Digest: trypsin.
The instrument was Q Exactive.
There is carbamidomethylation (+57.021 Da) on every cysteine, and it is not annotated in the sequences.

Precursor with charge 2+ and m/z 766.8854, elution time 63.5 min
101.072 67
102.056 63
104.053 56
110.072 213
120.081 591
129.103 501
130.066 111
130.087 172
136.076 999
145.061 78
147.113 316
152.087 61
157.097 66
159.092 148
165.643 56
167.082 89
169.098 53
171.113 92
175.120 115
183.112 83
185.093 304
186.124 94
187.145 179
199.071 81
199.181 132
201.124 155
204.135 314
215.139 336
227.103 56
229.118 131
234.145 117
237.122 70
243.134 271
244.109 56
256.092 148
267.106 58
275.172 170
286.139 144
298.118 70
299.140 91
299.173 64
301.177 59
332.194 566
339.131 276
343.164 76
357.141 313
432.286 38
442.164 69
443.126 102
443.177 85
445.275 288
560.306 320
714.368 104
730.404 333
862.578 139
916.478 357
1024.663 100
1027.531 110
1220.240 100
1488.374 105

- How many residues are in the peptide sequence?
  Residues: 15.

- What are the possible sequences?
  1) GDTTLEWGIDLGAGK, probability 99%

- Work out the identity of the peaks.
  y4 (332.194), y1-18 (129.103), y8 (730.404), y6 (560.306), y1 (147.113), y2 (204.135), b4-18 (357.141), y5 (445.275), y1-17 (130.087), y3 (275.172), b3-18 (256.092), immonium W (159.092), GID internal (286.139), y10-18 (1027.531), y2-18 (186.124), a2 (145.061), LGAG internal (299.173), immonium E (102.056)